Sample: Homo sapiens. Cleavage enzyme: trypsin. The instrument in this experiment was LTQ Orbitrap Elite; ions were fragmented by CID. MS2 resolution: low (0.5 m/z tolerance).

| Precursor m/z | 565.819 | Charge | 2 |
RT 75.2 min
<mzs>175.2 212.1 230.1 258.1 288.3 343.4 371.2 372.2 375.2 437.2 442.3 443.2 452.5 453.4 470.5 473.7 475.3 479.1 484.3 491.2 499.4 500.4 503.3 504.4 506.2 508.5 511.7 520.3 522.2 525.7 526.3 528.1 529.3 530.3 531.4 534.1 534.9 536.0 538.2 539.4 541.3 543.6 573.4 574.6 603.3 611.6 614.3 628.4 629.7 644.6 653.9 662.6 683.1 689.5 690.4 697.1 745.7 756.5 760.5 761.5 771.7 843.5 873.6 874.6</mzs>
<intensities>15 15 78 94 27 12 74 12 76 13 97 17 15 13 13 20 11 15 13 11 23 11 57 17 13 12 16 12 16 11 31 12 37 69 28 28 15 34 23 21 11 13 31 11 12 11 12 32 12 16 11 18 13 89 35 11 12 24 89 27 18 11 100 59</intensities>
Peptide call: [Carbamidomethyl]-SLLAWQSLR (confidence 0.65)
Measured neutral mass: 1129.623 Da
Peak labels:
y1: 175.2
a2: 230.1
b2: 258.1
y2: 288.3
b3: 371.2
b3 isotope: 372.2
y3: 375.2
b4: 442.3
b4 isotope: 443.2
y4: 503.3
y4 isotope: 504.4
b5: 628.4
y5: 689.5
y5 isotope: 690.4
b6: 756.5
y6: 760.5
y6 isotope: 761.5
b7: 843.5
y7: 873.6
y7 isotope: 874.6